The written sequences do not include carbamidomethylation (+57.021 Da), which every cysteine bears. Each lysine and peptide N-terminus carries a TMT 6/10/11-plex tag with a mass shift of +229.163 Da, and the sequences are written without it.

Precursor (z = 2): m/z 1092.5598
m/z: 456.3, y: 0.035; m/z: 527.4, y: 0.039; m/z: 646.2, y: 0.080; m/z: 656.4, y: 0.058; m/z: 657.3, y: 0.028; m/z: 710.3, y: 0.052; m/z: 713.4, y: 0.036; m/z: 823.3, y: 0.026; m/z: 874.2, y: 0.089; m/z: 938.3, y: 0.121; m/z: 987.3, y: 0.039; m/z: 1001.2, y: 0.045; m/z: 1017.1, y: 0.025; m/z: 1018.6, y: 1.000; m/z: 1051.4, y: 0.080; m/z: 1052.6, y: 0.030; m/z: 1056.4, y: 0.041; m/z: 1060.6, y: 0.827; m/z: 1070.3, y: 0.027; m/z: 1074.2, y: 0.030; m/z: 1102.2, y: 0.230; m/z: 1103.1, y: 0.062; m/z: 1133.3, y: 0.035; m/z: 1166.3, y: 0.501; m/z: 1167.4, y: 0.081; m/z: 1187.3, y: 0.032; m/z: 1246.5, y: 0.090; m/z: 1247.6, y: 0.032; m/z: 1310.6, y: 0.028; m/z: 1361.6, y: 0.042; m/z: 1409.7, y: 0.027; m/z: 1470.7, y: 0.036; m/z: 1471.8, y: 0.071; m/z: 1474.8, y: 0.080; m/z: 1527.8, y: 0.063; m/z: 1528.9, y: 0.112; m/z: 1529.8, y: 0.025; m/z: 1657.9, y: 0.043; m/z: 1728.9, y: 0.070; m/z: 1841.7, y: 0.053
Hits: {"FM(+15.99)ADIDLDPGCTLNK": "90%"}
Calculated monoisotopic mass: 2183.1008 Da
Precursor error: +1.9 ppm
Source protein: Threonine--tRNA ligase 1, cytoplasmic (TARS1, P26639)
Location: 646-660
Measured neutral mass: 2183.105 Da
Residues whose order the peaks leave open: F1-D4, P9-K15
Assigned peaks: 1018.6 y(7)+; 1166.3 b(8)+; 938.3 b(6)+; 1246.5 y(9)+; 1167.4 b(8)+ isotope; 1474.8 y(11)+; 1051.4 b(7)+; 710.3 b(4)+; 1361.6 y(10)+; 1133.3 y(8)+; 1247.6 y(9)+ isotope; 823.3 b(5)+

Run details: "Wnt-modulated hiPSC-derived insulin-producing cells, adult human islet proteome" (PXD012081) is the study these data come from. Biological source: Homo sapiens. Sample conditions: run type: fraction series; material: hiPSC-derived pancreatic endocrine cells and adult pancreatic islets (mixed in TMT pool); extract: basic pH reversed-phase peptide fraction. Proteins were digested with trypsin. Instrument: Orbitrap Fusion (fragmentation by CID). Fragments were measured at unit resolution, so match them within 0.5 m/z.